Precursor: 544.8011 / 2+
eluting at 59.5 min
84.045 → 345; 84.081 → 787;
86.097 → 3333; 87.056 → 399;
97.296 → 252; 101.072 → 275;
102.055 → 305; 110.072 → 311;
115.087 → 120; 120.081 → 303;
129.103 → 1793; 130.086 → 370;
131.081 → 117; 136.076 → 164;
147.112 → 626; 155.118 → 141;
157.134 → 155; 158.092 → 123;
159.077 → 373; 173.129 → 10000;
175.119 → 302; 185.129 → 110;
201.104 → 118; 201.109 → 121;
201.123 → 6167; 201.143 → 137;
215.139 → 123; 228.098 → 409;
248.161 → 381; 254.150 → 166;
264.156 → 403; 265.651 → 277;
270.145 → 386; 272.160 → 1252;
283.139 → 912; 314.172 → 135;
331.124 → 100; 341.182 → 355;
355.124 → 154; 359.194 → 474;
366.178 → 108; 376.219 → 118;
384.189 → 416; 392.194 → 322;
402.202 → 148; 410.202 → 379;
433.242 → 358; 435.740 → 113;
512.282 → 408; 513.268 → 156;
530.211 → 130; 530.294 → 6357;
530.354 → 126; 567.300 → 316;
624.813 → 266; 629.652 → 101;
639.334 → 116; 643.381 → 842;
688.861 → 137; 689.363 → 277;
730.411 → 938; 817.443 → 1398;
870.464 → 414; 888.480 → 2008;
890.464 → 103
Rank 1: SLASVLE[Carbamidomethyl]GQK
Certainty: 35%
Precursor neutral mass: 1087.588 Da
Peak labels:
imm. Q-NH3	84.045
imm. K-NH3	84.081
imm. L/I	86.097
imm. Q	101.072
y1-H2O	129.103
y1-NH3	130.086
int. AS-CO	131.081
y1	147.112
int. LA-CO	157.134
int. AS	159.077
a2	173.129
int. LA	185.129
b2	201.123
b3-H2O	254.150
b3	272.160
b4-H2O	341.182
b4	359.194
y8-H2O++	435.740
y6	730.411
y7	817.443
y8-H2O	870.464
y8	888.480

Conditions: The protease used was trypsin. The instrument in this experiment was Q Exactive.